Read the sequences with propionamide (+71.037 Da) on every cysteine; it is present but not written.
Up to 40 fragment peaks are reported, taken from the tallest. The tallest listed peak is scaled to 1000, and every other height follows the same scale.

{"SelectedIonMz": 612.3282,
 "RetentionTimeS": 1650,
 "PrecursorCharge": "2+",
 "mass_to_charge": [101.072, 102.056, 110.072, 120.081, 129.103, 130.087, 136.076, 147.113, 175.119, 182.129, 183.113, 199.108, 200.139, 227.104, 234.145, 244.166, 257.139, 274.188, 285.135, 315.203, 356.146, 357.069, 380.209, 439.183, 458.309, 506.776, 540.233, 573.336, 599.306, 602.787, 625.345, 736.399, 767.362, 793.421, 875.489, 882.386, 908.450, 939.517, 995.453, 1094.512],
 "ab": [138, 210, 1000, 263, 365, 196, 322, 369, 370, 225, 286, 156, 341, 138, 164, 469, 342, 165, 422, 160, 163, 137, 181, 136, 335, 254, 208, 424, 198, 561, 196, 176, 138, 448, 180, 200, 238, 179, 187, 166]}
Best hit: HFLLNPEEPK (90%)
Modifications: none | Theoretical neutral mass: 1222.6346 Da | Share of listed intensity explained: 42% | Bonds covered: 4 of 9 | Precursor neutral mass: 1222.642 Da
Ion assignments: 102.056 E immonium, 110.072 H immonium, 120.081 F immonium, 129.103 y1-H2O, 130.087 y1-NH3, 147.113 y1, 244.166 y2, 257.139 a2, 285.135 b2, 356.146 int PEE, 380.209 b3-H2O, 599.306 y5, 625.345 b5, 939.517 y8

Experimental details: Digestion: trypsin. The data come from Q Exactive.